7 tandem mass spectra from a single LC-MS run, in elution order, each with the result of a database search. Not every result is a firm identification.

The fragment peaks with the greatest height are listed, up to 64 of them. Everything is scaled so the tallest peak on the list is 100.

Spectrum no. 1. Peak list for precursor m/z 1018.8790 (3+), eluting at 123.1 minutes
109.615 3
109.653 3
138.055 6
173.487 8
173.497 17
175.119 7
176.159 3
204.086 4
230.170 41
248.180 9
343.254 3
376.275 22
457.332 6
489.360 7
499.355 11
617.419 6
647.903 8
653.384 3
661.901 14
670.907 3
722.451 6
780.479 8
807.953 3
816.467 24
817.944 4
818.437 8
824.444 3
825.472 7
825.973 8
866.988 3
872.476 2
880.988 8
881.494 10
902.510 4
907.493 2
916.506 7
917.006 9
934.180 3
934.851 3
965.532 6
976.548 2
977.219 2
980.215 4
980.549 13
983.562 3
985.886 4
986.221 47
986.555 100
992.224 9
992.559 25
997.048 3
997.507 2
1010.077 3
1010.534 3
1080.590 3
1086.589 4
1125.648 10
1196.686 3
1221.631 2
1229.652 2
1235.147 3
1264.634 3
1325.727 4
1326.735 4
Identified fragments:
mz,ion
376.275,y(1) +K(+229.16)
489.360,y(2) +L
617.419,y(3) +Q
780.479,y(4) +Y
1125.648,y(7) +PFT
1196.686,y(8) +A
1325.727,y(9) +E
817.944,y(12)²⁺ +PPD
343.254,b(1) +(+229.16)-L
499.355,b(2) +R
1080.590,y(15)-H2O²⁺
1229.652,y(19)-H3PO4²⁺
722.451,b(5)-H3PO4
965.532,b(8)-H3PO4
661.901,b(9)-H3PO4²⁺
816.467,b(12)-H3PO4²⁺
880.988,b(13)-H3PO4²⁺
916.506,b(14)-H3PO4²⁺
986.221,p-H3PO4³⁺
230.170,cleaved tag
881.494,b(13)-H3PO4²⁺ iso1
917.006,b(14)-H3PO4²⁺ iso1
986.555,p-H3PO4³⁺ iso1
1326.735,y(9) iso1
Candidates:
1) (+229.16)-LRPGS(+79.97)GGEK(+229.16)PPDEAPFTYQLK(+229.16)	strong, 85%

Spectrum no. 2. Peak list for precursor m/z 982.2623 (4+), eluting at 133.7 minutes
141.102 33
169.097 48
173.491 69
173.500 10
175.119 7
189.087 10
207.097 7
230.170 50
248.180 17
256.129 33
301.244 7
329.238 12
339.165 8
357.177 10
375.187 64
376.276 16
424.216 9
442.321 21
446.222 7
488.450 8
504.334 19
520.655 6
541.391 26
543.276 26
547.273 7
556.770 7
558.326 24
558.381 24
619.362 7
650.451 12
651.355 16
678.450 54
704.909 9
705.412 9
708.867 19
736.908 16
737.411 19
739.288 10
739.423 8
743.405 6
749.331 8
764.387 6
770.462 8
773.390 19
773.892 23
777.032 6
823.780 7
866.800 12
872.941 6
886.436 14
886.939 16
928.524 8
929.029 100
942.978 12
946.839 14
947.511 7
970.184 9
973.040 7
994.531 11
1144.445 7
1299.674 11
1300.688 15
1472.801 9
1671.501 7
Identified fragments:
mz,ion
207.097,y(2) +ST
375.187,y(4) +PA
446.222,y(5) +A
543.276,y(6) +P
329.238,b(1) +(+229.16)-V
442.321,b(2) +L
541.391,b(3) +V
678.450,b(4) +H
558.326,b(8)²⁺
651.355,b(10)²⁺ +GE
708.867,b(11)²⁺ +D
773.390,b(12)²⁺ +E
886.436,b(14)²⁺ +PE
942.978,b(15)²⁺ +L
823.780,b(18)³⁺ +VQK(+229.16)
866.800,b(19)³⁺ +E
970.184,b(23)³⁺
189.087,y(2)-H2O
357.177,y(4)-H2O
764.387,b(12)-H2O²⁺
301.244,a(1)
650.451,a(4)
256.129,int(PAS)
424.216,int(PAPAS)
230.170,cleaved tag
773.892,b(12)²⁺ iso1
886.939,b(14)²⁺ iso1
Candidates:
1) (+229.16)-VLVHPPQDGEDEPELVQK(+229.16)EPAAAATTAEPAPAST at M+2	very strong, 99%

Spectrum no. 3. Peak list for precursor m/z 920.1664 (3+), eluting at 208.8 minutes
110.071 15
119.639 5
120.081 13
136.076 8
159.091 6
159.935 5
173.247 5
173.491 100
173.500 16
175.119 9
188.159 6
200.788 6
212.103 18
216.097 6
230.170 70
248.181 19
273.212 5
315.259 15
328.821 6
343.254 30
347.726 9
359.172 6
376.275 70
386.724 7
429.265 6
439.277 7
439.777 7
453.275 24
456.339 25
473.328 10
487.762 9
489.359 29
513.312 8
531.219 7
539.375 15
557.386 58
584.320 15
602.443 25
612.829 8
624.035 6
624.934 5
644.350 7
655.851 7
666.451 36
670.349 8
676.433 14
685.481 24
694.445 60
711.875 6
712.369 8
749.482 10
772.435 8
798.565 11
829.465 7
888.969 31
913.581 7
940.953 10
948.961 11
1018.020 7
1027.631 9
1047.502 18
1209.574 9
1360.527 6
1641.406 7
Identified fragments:
mz,ion
376.275,y(1) +K(+229.16)
489.359,y(2) +I
602.443,y(3) +L
749.482,y(4) +M(+15.99)
343.254,b(1) +(+229.16)-I
456.339,b(2) +I
557.386,b(3) +T
694.445,b(4) +H
347.726,b(4)²⁺
453.275,b(6)²⁺ +PN
584.320,b(8)²⁺ +FN(+0.98)
612.829,b(9)²⁺ +G
948.961,b(15)²⁺
685.481,y(4)-CH4SO
798.565,y(5)-CH4SO
1027.631,y(7)-CH4SO
539.375,b(3)-H2O
676.433,b(4)-H2O
315.259,a(1)
666.451,a(4)
212.103,int(PN)
216.097,int(NT)
359.172,int(PNF)
531.219,int(PNFN(+0.98)G)
110.071,immonium H
120.081,immonium F
230.170,cleaved tag
Candidates:
1) (+229.16)-IITHPNFN(+0.98)GNTLDNDIM(+15.99)LIK(+229.16)	strong, 95%

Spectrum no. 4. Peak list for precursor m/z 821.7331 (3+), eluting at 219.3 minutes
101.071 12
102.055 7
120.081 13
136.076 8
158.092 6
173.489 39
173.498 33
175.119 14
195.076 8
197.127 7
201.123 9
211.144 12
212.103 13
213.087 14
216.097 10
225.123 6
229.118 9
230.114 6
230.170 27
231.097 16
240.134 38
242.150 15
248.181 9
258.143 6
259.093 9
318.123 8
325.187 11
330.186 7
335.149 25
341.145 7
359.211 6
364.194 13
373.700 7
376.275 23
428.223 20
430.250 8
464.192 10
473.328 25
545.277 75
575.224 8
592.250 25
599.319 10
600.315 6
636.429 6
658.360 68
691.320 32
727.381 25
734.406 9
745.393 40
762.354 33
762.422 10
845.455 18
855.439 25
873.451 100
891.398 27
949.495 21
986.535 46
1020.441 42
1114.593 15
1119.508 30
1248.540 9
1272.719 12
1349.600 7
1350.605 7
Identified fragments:
mz,ion
175.119,y(1) +R
335.149,y(2) +C(+57.02)
464.192,y(3) +E
592.250,y(4) +Q
691.320,y(5) +V
762.354,y(6) +A
891.398,y(7) +E
1020.441,y(8) +E
1119.508,y(9) +V
1248.540,y(10) +E
1349.600,y(11) +T
359.211,b(1) +(+229.16)-E
430.250,b(2) +A
545.277,b(3) +D
658.360,b(4) +L
745.393,b(5) +S
873.451,b(6) +Q
986.535,b(7) +L
1114.593,b(8) +Q
158.092,y(1)-NH3
318.123,y(2)-NH3
575.224,y(4)-NH3
727.381,b(5)-H2O
855.439,b(6)-H2O
845.455,a(6)
201.123,int(LS)
212.103,int(QT-H2O)
213.087,int(TE-H2O)
216.097,int(SQ)
229.118,int(DL)
230.114,int(QT)
231.097,int(TE)
242.150,int(QL)
259.093,int(EE)
101.071,immonium Q
102.055,immonium E
230.170,cleaved tag
1350.605,y(11) iso1
Candidates:
1) (+229.16)-EADLSQLQTEVEEAVQEC(+57.02)R	very strong, 99%

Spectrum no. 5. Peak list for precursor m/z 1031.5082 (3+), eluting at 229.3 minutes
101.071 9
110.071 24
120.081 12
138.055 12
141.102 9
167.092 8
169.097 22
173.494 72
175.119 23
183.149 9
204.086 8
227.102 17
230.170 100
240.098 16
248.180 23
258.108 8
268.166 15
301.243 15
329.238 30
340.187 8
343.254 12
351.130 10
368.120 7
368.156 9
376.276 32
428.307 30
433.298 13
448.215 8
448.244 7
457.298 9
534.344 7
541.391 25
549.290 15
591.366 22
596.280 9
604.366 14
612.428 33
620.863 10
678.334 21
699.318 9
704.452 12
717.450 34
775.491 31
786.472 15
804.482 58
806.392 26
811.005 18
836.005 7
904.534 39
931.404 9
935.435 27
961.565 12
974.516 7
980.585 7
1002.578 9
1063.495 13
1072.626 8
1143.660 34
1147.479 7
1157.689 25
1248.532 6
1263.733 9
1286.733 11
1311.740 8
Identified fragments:
mz,ion
175.119,y(1) +R
448.215,y(4) +SAD
699.318,y(6) +GH(+57.02)
931.404,y(8) +TM
1147.479,y(10) +SE
1248.532,y(11) +T
343.254,b(1) +(+229.16)-L
457.298,b(2) +N
604.366,b(3) +F
717.450,b(4) +L
804.482,b(5) +S
1143.660,b(8) +PEL
1311.740,b(10) +PA
786.472,b(5)-H2O
268.166,int(PAV)
340.187,int(PEL)
110.071,immonium H
120.081,immonium F
230.170,cleaved tag
Candidates:
1) (+229.16)-LNFLSPELPAVAEFSTSETMGH(+57.02)SADR	moderate, 75%

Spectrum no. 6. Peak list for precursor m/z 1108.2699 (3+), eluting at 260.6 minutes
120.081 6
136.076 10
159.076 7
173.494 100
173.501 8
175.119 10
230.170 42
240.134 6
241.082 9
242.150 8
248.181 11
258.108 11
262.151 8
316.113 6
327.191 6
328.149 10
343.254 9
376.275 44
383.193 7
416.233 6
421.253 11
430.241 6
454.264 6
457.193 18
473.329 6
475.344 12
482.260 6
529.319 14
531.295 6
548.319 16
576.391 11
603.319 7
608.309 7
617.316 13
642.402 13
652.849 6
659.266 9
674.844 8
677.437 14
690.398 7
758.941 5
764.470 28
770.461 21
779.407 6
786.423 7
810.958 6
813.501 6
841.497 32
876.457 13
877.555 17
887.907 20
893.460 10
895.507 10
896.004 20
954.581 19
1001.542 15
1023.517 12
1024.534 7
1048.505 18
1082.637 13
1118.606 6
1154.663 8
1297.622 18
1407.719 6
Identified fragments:
mz,ion
376.275,y(1) +K(+229.16)
475.344,y(2) +V
576.391,y(3) +T
677.437,y(4) +T
764.470,y(5) +S
877.555,y(6) +L
1154.663,y(8) +NY
343.254,b(1) +(+229.16)-L
529.319,b(3) +GE
642.402,b(4) +L
770.461,b(5) +Q
841.497,b(6) +A
954.581,b(7) +L
1082.637,b(8) +Q
813.501,a(6)
136.076,immonium Y
230.170,cleaved tag
Candidates:
1) (+229.16)-LGELQALQSSLQEQQN(+0.98)GLNYLSTTVK(+229.16) at M+1	moderate, 75%

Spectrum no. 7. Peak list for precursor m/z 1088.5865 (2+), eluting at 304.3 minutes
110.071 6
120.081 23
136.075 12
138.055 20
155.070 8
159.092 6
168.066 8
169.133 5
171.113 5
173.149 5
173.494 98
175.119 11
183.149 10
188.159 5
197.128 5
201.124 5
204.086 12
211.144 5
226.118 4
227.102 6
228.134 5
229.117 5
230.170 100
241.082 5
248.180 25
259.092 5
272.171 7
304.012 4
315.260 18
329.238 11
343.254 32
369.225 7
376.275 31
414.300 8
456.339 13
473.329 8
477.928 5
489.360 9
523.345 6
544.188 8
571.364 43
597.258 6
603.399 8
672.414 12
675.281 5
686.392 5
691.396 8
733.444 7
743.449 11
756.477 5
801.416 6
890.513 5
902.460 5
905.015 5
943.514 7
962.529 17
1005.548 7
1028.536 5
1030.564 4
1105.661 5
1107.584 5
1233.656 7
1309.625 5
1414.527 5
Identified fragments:
mz,ion
943.514,y(6)
343.254,b(1) +(+229.16)-L
456.339,b(2) +L
571.364,b(3) +D
672.414,b(4) +T
743.449,b(5) +A
890.513,b(6) +F
1005.548,b(7) +D
1233.656,b(9) +LD
905.015,b(12)²⁺ +AFK(+229.16)
962.529,b(13)²⁺ +N(+0.98)
315.260,a(1)
691.396,int(DAFK(+229.16))
120.081,immonium F
230.170,cleaved tag
Candidates:
1) (+229.16)-LLDTAFDLDAFK(+229.16)N(+0.98)FS	moderate, 75%
2) (+229.16)-LLDTAFDLDAFK(+229.16)NFS at M+1	very weak, 15%
A deamidated peptide is hard to tell from a heavier isotope of the unmodified one.

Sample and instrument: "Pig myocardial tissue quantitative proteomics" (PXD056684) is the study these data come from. In terms of species, the sample is from Sus scrofa domesticus. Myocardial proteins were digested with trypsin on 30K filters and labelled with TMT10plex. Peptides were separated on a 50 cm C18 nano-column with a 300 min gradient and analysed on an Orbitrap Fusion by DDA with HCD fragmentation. Proteolytic enzyme: trypsin. The fragmentation method was HCD, and the measurements were made on Orbitrap Fusion.